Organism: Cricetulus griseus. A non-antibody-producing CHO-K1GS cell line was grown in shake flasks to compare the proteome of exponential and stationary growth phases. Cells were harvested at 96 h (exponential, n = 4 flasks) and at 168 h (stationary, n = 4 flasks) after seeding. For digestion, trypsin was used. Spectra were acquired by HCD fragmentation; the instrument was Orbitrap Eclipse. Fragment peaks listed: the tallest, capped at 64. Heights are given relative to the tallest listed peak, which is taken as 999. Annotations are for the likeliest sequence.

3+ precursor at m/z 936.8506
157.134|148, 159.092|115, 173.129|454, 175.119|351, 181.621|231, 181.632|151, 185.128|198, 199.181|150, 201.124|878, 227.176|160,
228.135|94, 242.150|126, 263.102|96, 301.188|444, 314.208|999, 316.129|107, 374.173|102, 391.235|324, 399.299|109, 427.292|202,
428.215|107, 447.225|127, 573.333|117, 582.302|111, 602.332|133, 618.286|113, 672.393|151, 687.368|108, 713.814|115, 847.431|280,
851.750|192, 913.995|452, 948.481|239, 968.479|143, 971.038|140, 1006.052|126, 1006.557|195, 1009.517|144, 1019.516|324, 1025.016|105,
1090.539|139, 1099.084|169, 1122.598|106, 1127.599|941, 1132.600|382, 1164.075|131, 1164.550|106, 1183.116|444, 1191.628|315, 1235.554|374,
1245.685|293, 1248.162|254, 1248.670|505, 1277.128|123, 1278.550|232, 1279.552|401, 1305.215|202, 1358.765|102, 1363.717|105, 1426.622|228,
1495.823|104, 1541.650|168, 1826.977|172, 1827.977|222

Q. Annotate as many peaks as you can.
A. 301.188 (y3 +PGK), 602.332 (y6 +GPF), 847.431 (y9 +GST), 948.481 (y10 +T), 1019.516 (y11 +A), 1132.600 (y12 +L), 1245.685 (y13 +I), 1358.765 (y14 +L), 1495.823 (y15 +H), 1826.977 (y18 +PFS), 913.995 (y18²⁺), 1006.052 (y20²⁺ +AL), 1099.084 (y22²⁺ +GE), 1127.599 (y23²⁺ +G), 1191.628 (y24²⁺ +Q), 1248.162 (y25²⁺ +L), 201.124 (b2 +TV), 314.208 (b3 +L), 427.292 (b4 +L), 1183.116 (y24-NH3²⁺), 173.129 (a2), 399.299 (a4), 157.134 (internal AL-CO), 185.128 (internal AL), 199.181 (internal LL-CO), 227.176 (internal LL), 242.150 (internal LQ), 582.302 (internal PFSHL), 1006.557 (y20²⁺+i), 1248.670 (y25²⁺+i), 1827.977 (y18+i)

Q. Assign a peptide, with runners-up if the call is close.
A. TVLLQGGEALPFSHLILATGSTGPFPGK
P(correct): 99%

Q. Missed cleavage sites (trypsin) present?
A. Zero.

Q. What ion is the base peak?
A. The peak at m/z 314.208 is b3: the first 3 residues (TVL), charge 1+.